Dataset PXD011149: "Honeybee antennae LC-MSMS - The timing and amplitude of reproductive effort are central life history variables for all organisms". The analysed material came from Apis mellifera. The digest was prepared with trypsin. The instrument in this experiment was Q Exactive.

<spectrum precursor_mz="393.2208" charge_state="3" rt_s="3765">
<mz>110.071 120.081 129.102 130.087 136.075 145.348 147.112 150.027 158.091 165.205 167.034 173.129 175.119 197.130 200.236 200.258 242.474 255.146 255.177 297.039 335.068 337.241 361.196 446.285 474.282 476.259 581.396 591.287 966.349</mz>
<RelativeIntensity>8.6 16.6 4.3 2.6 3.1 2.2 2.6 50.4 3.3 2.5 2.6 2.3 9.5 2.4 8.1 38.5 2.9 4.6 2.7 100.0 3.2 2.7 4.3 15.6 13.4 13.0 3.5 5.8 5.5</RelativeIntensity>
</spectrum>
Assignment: RGFLLDGFPR (confidence 0.99)
Formula: C55H84N16O13; Monoisotopic mass: 1176.6404 Da; Precursor error: +0.2 ppm; Backbone bonds with an ion: 5 of 9; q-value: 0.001
Assignments:
mz,ion
120.08,F immonium
446.29,a(4)
474.28,b(4)
476.26,y(4)
175.12,y(1)
591.29,y(5)
255.15,y(2)-NH3
361.20,b(3)
158.09,y(1)-NH3